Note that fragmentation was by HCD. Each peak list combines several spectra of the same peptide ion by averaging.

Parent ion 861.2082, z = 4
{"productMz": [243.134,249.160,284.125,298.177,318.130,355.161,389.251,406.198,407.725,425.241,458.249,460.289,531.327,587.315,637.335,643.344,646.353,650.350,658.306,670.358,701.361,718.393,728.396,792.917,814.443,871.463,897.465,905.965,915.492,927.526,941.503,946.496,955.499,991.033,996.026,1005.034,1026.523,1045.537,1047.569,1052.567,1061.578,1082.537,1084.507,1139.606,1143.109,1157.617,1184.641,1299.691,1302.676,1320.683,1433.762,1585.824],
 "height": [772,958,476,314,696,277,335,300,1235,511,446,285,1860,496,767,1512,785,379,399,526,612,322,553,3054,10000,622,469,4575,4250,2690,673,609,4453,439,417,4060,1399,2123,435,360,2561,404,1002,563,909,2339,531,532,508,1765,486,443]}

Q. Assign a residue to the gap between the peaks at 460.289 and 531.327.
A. Taking the difference yields 71.038, in agreement with alanine (A), residue mass 71.037.

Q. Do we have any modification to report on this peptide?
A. Yes. On the peptide: deamidation on N11.

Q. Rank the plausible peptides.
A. SRETLNLLKEN(deam)GVEPEVVLYLETPADAATLR (prob. 0.99)

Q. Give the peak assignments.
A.
  243.134 int LE
  284.125 int PAD
  355.161 int PADA
  389.251 y3
  406.198 int YLE
  407.725 b7(2+)
  425.241 int PEVV
  458.249 y9(2+)
  460.289 y4
  531.327 y5
  587.315 b5
  637.335 b17(3+)
  646.353 y6
  650.350 b11(2+)
  670.358 b18(3+)
  701.361 b6
  728.396 b13(2+)
  792.917 b14(2+)
  814.443 b7
  905.965 b16(2+)
  915.492 y9
  927.526 b8
  946.496 b17-18(2+)
  955.499 b17(2+)
  996.026 b18-18(2+)
  1005.034 b18(2+)
  1026.523 y10-18
  1052.567 b19-18(2+)
  1061.578 b19(2+)
  1139.606 y11-18
  1143.109 b20(2+)
  1157.617 y11
  1299.691 b11
  1302.676 y12-18
  1320.683 y12
  1433.762 y13

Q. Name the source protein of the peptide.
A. Uncharacterized protein YfgD (yfgD, P76569), residues 16 to 46.

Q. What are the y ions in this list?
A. y3, y4, y5, y6, y9, y11, y12 and y13.

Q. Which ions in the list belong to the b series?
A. b5, b6, b7, b8, b11, b13, b14, b16, b17, b18, b19 and b20.